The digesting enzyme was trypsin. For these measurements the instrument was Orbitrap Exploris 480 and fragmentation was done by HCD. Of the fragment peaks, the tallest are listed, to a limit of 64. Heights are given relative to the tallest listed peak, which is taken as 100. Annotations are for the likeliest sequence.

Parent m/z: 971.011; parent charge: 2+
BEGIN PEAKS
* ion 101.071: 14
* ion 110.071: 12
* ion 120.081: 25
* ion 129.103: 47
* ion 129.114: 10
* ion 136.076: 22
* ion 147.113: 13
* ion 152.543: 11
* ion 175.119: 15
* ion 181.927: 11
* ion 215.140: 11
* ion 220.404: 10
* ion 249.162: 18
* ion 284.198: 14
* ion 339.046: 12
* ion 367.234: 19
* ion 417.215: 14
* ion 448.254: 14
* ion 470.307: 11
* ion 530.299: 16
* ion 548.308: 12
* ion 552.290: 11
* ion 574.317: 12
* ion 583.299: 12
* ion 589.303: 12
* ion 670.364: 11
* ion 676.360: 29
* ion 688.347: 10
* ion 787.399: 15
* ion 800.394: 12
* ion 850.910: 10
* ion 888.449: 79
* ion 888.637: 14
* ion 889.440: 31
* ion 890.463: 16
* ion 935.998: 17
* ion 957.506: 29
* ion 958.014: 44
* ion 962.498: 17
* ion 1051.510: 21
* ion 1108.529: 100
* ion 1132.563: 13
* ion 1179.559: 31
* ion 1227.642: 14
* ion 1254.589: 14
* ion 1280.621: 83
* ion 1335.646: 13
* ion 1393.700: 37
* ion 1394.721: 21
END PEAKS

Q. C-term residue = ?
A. R (arginine).

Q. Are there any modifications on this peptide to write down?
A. Modifications to report: none.

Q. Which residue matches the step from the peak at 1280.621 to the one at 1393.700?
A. With a residue mass of 113.084, leucine or isoleucine (L/I) matches the gap of 113.079.

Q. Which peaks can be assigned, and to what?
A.
mz,ion
175.119,y1 +R
448.254,y4 +TTA
676.360,y6 +LD
888.449,y8 +PD
1051.510,y9 +Y
1108.529,y10 +G
1179.559,y11 +A
1280.621,y12 +T
1393.700,y13 +I
284.198,b3 +GLI
548.308,b5 +TY
688.347,y13-H2O^2+
367.234,b4-H2O
530.299,b5-H2O
962.498,parent-NH3^2+
215.140,int IT
129.114,imm(R)
136.076,imm(Y)

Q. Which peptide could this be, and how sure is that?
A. GLITYITAGYPDLDTTAR - almost certain

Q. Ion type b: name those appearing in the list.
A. b3 and b5.